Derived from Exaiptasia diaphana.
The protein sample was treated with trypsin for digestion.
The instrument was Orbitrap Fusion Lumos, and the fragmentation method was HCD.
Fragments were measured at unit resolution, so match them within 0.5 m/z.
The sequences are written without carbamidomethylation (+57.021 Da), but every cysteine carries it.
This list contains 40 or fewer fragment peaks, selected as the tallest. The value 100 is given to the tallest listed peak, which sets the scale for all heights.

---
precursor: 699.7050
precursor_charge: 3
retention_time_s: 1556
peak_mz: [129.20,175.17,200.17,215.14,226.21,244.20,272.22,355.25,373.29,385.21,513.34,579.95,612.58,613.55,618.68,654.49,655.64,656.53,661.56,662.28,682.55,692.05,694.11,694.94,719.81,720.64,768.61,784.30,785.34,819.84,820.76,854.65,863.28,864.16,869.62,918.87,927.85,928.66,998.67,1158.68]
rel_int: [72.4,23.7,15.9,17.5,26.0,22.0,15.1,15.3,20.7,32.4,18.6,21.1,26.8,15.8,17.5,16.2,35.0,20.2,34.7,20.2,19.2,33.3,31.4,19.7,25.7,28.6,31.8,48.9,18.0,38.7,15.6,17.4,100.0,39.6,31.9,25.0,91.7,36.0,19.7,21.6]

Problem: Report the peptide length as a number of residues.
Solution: 18 residues in total.

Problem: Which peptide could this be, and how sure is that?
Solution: {"DKESAKENINIALNERPR": 0.99}

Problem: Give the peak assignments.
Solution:
863.28,y(15)++
927.85,y(16)++
784.30,y(6) or y(13)++
819.84,y(14)++
655.64,y(11)++
661.56,y(17)+++
694.11,prec-H2O+++
226.21,b(2)-H2O
719.81,y(12)++
175.17,y(1)
244.20,b(2)
373.29,b(3)
513.34,b(5)-H2O
654.49,y(5)-NH3
355.25,b(3)-H2O
272.22,y(2)

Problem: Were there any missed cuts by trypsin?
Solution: Total missed: 2 (after K2 and K6).

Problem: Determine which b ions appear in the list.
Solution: b2 and b3.

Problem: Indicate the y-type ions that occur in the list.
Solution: y1, y2, y11, y12, y14, y15, y16 and y17.